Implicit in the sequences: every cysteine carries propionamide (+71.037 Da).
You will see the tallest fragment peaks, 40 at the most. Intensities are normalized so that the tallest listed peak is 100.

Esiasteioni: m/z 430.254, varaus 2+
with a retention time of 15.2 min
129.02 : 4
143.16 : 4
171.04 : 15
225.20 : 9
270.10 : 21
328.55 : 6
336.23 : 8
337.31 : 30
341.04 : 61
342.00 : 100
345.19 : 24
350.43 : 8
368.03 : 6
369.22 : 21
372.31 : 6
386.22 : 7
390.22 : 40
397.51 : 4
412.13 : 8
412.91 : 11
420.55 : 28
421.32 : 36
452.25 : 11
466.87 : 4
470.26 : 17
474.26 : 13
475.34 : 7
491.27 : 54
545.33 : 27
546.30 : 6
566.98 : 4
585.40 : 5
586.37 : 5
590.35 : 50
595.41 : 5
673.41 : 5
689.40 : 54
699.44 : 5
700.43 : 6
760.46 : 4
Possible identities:
1. VAVVTGASR, 99%
PTMs: none; Formula: C36H66N12O12; Precursor neutral mass: 858.493 Da
Assigned peaks:
ion	m/z
y4	390.22
y5	491.27
y6	590.35
y7	689.40
y7(2+)	345.19
y8	760.46
b2	171.04
b3	270.10
b4	369.22
b5	470.26
y5-NH3	474.26
y7-H2O(2+)	336.23
b5-H2O	452.25
a2	143.16
p-H2O(2+)	421.32

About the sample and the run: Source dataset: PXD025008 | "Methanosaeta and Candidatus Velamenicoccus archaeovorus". Experimental condition: run type: fraction series; organism: Methanosaeta and Candidatus Velamenicoccus archaeovorus (enrichment culture); material: cells; medium: methanogenic medium with limonene as carbon source; extract: 10 000 S pellet (10kS cells); fraction: gel slice 10. The digest was prepared with trypsin. The mass spectrometer used was LTQ Orbitrap Velos, with CID as the fragmentation method. Fragment masses are of low resolution, good to about 0.5 m/z.